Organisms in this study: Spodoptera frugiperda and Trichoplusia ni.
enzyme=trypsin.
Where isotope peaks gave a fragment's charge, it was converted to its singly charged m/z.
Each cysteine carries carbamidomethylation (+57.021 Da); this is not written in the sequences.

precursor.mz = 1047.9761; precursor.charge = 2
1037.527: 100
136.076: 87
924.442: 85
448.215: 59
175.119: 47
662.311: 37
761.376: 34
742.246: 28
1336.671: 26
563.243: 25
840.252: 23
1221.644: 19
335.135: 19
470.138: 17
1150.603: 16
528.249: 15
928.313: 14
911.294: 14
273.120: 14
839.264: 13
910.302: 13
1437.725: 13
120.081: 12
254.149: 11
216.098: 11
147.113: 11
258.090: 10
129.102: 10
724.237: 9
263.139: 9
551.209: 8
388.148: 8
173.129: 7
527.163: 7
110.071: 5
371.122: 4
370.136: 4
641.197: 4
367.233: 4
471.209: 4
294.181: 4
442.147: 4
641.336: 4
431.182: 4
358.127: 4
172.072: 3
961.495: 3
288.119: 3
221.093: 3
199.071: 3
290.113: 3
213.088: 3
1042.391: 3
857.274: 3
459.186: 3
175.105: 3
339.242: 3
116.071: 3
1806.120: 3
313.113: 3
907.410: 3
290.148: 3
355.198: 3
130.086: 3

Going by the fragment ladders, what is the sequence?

The neutral mass is 2093.938 Da for the 2+ precursor at m/z 1047.9761.

y series from the C-terminal end, starting value H2O + H+ (19.018):
y1 175.119: +156.101 = R
y2 290.148: +115.029 = D
y4 448.215: +158.067 = maybe A + S, or G + T; order not shown
y5 563.243: +115.028 = D
y6 662.311: +99.068 = V
y7 761.376: +99.065 = V
y8 924.442: +163.066 = Y
y9 1037.527: +113.085 = L/I
y10 1150.603: +113.076 = L/I
y11 1221.644: +71.041 = A
y12 1336.671: +115.027 = D
y13 1437.725: +101.054 = T
Subtracting the last y ion from MH+: 657.22 = a gap of unknown composition

Together the steps give (657.22 Da)TDALLYVVD(158.067 Da)DR, with each open stretch written as its mass. Read L as L or I.

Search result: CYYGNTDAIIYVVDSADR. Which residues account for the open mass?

657.22 = C[+57.0215]YYGN (calculated 657.222)
158.067 = SA (calculated 158.069)
Peptide mass: 2093.936 Da (calculated).

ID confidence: 99%
Fragment ions: 1037.527 (y9), 136.076 (immonium Y), 924.442 (y8), 448.215 (y4), 175.119 (y1), 662.311 (y6), 761.376 (y7), 742.246 (b6-17), 1336.671 (y12), 563.243 (y5), 1221.644 (y11), 335.135 (internal-YGN), 1150.603 (y10), 928.313 (b8-17), 273.120 (y2-17), 1437.725 (y13), 216.098 (internal-NT), 263.139 (internal-YV), 388.148 (internal-GNTD), 641.197 (b5-17), 172.072 (internal-GN), 288.119 (internal-TDA), 221.093 (internal-YG), 857.274 (b7-17), 907.410 (y8-17), 290.148 (y2)